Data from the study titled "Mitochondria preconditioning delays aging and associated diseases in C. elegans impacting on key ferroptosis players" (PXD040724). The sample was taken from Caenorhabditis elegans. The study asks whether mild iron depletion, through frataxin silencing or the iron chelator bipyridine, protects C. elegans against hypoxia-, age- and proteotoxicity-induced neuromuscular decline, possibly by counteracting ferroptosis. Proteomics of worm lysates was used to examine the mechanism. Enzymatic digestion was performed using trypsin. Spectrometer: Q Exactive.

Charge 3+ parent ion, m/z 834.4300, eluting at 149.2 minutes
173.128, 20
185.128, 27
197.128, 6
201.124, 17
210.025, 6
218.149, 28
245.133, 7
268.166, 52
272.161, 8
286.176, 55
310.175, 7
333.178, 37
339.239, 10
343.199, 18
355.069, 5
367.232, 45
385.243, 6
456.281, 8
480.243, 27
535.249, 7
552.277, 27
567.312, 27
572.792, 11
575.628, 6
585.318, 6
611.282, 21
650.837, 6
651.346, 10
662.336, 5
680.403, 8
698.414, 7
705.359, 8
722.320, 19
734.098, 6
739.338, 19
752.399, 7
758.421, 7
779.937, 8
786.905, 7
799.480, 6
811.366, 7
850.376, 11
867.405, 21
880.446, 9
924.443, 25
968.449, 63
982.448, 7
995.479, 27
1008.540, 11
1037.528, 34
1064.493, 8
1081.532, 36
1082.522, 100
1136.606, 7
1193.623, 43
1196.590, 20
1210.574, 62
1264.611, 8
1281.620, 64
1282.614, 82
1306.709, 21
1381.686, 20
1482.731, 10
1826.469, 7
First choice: AKEFGDYLIVGILSDQTVNQYK, probability 90%
Modifications: none
Chemical formula: C114H177N27O36
Theoretical neutral mass: 2500.2850 Da
Intensity explained: 26%
Protein: ethanolamine-phosphate cytidylyltransferase (pcyt-2.1, X5LPX5)
Residues: 247-268
Neutral mass: 2500.268 Da
Order not shown by the fragments: A1-Y7, N19-Q20, Y21-K22
What each peak is:
  310.175 y2
  535.249 y4-NH3
  552.277 y4
  651.346 y5
  752.399 y6
  811.366 b7
  880.446 y7
  924.443 b8
  995.479 y8
  1037.528 b9
  1064.493 y9-H2O
  1082.522 y9
  1136.606 b10
  1193.623 b11
  1306.709 b12